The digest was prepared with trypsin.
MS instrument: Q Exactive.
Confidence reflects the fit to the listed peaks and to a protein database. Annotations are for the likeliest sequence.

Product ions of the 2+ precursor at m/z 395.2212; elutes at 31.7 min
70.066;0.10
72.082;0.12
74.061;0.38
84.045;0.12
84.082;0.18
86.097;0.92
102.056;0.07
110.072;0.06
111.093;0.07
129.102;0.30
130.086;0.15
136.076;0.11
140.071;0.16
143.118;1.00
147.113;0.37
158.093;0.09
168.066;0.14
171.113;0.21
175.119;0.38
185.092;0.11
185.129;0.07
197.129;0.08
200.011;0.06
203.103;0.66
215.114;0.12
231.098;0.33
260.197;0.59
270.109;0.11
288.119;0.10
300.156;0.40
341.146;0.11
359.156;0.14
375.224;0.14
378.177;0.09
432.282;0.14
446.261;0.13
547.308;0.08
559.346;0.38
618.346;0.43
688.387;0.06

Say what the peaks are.
immonium L/I at 86.097; a2 at 203.103; y2 at 260.197; int LAD at 300.156; y5 at 559.346; a1 at 74.061; y1 at 147.113; b2 at 231.098; y1-H2O at 129.102; immonium K-NH3 at 84.082; y1-NH3 at 130.086; y3 at 375.224; y4 at 446.261; immonium E-H2O at 84.045; immonium E at 102.056; int LA at 185.129; y6 at 688.387

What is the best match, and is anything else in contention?
1) TELADLK (99%)

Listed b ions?
b2.

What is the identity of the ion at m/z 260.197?
m/z 260.197 is y2: the last 2 residues (LK), charge 1+.

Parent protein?
Uncharacterized protein (FUT82_10830, A0A0B7GVH1, Treponema phagedenis), residues 384 to 390.

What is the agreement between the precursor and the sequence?
Theoretical m/z = 395.2213, thus error = -0.2 ppm.